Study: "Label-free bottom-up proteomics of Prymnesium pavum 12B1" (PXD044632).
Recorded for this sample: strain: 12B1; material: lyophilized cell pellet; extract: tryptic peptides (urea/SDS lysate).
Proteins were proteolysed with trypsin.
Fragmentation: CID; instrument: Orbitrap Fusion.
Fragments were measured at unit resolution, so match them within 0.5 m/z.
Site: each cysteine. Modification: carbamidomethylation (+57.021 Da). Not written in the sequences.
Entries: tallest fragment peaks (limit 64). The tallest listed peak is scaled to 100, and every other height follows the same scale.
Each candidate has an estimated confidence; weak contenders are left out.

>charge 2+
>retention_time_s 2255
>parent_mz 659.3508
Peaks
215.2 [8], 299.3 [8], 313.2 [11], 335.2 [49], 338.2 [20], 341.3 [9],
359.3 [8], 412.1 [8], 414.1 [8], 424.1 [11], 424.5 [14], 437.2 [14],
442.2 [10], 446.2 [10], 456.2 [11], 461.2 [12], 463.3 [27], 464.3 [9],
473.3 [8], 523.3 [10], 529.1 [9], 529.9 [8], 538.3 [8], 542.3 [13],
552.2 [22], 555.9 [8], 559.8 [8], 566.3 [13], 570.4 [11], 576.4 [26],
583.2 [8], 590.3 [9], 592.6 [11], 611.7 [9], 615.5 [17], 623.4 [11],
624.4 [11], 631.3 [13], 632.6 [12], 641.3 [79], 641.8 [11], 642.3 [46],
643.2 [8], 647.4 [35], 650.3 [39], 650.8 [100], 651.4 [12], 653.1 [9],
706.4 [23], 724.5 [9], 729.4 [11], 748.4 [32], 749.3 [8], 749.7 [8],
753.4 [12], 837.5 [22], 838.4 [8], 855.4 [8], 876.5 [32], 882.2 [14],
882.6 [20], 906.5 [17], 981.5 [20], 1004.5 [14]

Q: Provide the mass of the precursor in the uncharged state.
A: Applying (m/z − 1.00728) × 2 yields 1316.687 Da.

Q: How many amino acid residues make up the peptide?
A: A total of 12 residues.

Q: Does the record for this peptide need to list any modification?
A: No reportable modification.

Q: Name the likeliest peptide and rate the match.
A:
* ELAQQTALQTSK (prob. 99%)

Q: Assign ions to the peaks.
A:
335.2: y3
463.3: y4
576.4: y5
647.4: y6
748.4: y7
876.5: y8
1004.5: y9
538.3: y10²⁺
442.2: b4
570.4: b5
855.4: b8
446.2: y4-NH3
837.5: b8-H2O
215.2: a2
542.3: a5
650.8: precursor-H2O²⁺
464.3: y4 M+1
749.3: y7 M+1

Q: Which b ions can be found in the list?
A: b4, b5 and b8.

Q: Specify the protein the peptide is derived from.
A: RNA helicase (AB1Y20_023400, A0AB34JED4), residues 175 to 186.